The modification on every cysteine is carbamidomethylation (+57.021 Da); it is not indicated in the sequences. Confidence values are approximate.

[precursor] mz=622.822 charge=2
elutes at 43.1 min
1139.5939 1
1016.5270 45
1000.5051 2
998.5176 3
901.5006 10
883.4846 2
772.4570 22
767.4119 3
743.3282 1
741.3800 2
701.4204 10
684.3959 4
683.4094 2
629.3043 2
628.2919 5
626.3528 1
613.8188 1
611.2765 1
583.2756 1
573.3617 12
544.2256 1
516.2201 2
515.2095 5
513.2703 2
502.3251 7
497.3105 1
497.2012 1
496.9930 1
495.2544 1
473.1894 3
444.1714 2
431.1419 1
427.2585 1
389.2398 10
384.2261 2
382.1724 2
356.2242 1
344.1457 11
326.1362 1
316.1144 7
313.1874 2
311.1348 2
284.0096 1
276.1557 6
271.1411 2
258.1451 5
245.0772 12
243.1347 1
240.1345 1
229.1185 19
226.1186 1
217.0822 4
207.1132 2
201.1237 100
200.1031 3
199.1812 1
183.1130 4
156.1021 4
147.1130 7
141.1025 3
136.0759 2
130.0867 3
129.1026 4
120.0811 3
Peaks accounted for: 147.1130 [y1 +K], 276.1557 [y2 +E], 389.2398 [y3 +L], 502.3251 [y4 +L], 573.3617 [y5 +A], 701.4204 [y6 +Q], 772.4570 [y7 +A], 901.5006 [y8 +E], 1016.5270 [y9 +D], 229.1185 [b2 +DI], 344.1457 [b3 +D], 473.1894 [b4 +E], 544.2256 [b5 +A], 743.3282 [b7 +QA], 129.1026 [y1-H2O], 130.0867 [y1-NH3], 258.1451 [y2-H2O], 683.4094 [y6-H2O], 684.3959 [y6-NH3], 883.4846 [y8-H2O], 998.5176 [y9-H2O], 326.1362 [b3-H2O], 201.1237 [a2], 613.8188 [parent-H2O 2+], 200.1031 [internal-AQ], 217.0822 [internal-DE-CO], 243.1347 [internal-LE], 245.0772 [internal-DE], 271.1411 [internal-AQA], 313.1874 [internal-QAL], 316.1144 [internal-DEA], 384.2261 [internal-AQAL], 427.2585 [internal-ALLE], 444.1714 [internal-DEAQ]
First choice: DIDEAQALLEK (confidence 0.99)
Formula: C53H89N13O21
Calculated mass: 1243.6296 Da
Matched intensity: 84%
Cleavages seen: 9 of 10
Protein match: Prefoldin subunit 3 (VBP1, P61758)
Protein positions: 136-146
Precursor neutral mass: 1243.629 Da
Order not shown by the fragments: D1-I2

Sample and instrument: The sample comes from Homo sapiens. Note that fragmentation was by HCD.